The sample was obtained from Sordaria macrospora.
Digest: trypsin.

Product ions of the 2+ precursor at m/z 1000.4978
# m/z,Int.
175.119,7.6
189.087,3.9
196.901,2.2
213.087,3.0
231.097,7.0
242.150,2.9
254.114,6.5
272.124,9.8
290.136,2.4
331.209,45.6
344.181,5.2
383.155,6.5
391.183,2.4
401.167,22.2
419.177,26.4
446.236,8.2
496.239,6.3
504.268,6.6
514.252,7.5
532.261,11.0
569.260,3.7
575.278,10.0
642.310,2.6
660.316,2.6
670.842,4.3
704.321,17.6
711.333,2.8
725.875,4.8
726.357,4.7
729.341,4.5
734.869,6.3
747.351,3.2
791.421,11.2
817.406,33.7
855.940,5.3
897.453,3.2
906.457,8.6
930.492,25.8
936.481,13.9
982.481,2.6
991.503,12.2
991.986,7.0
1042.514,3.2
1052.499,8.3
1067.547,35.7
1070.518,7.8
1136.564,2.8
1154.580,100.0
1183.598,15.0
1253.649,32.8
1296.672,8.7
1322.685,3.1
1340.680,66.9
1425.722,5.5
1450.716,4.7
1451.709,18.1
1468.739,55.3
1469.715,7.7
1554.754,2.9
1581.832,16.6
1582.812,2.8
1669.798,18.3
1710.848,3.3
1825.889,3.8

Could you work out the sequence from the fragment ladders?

For precursor m/z 1000.4978 and charge 2+: neutral mass 1998.981 Da.

With water plus a proton (19.018) as the starting point, the y ladder from the C-terminus reads:
y1 175.119: +156.101 = R
y? 331.209: +156.090 = a mass that would fit R, or G + V
y? 446.236: +115.027 = tentatively D
y? 575.278: +129.042 = E
y? 704.321: +129.043 = E
y? 817.406: +113.085 = L/I
y? 930.492: +113.086 = L/I
y? 1067.547: +137.055 = H
y? 1154.580: +87.033 = S
y? 1253.649: +99.069 = V
y? 1340.680: +87.031 = S
y? 1468.739: +128.059 = Q
y? 1581.832: +113.093 = L/I
Gap from the last y ion to MH+: 418.16 = an open gap

We read the b series from the N-terminus, starting from a proton (1.007):
b2 189.087: +188.080 = a mass that would fit G + M, or S + T
b3 290.136: +101.049 = T
b4 419.177: +129.041 = E
b5 532.261: +113.084 = L/I
b6 660.316: +128.055 = Q
b7 747.351: +87.035 = S
b? 1070.518: +323.167 = an open gap
b? 1183.598: +113.080 = L/I
b? 1296.672: +113.074 = L/I
b? 1425.722: +129.050 = E
b? 1554.754: +129.032 = E
b? 1669.798: +115.044 = tentatively D
b? 1825.889: +156.091 = a mass that would fit R, or G + V
Gap between the last b ion and the whole peptide (MH+, less water): 156.09 = R

So far the sequence reads [188.080 Da]TELQSVSHLLEE[115.044 Da][156.091 Da]R, with masses in place of the unread parts. Leu and Ile weigh the same, so both are written L.

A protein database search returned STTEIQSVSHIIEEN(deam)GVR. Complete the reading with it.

188.080: ST, 188.080 by calculation
115.044: N(deam), 115.027 by calculation
156.091: GV, 156.090 by calculation
Calculated mass 1998.986 Da; observed 1998.981 Da.

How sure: 0.99
Explained peaks:
  1154.580 y10
  1340.680 y12
  1468.739 y13
  331.209 y3
  1067.547 y9
  817.406 y7
  1253.649 y11
  419.177 b4
  930.492 y8
  401.167 b4-H2O
  1669.798 b15
  1451.709 y13-NH3
  704.321 y6
  1581.832 y14
  1183.598 b11
  991.503 precursor-H2O++
  791.421 y14++
  532.261 b5
  575.278 y5
  272.124 b3-H2O
  1296.672 b12
  906.457 y16++
  1052.499 b10-H2O
  446.236 y4
  1070.518 b10
  175.119 y1
  514.252 b5-H2O
  231.097 int(TE)
  991.986 precursor-NH3++
  504.268 a5
  734.869 y13++
  1425.722 b13
  855.940 y15++
  344.181 int(TEI)
  725.875 y13-H2O++
  726.357 y13-NH3++
  1450.716 y13-H2O
  729.341 b7-H2O
  670.842 y12++
  189.087 b2
  1825.889 b17
  1710.848 y15
  1042.514 a10
  897.453 y16-H2O++
  747.351 b7
  1322.685 y12-H2O
  213.087 int(TE-H2O)
  242.150 int(IQ)
  1554.754 b14
  1136.564 y10-H2O
  642.310 b6-H2O
  660.316 b6
  391.183 a4
  290.136 b3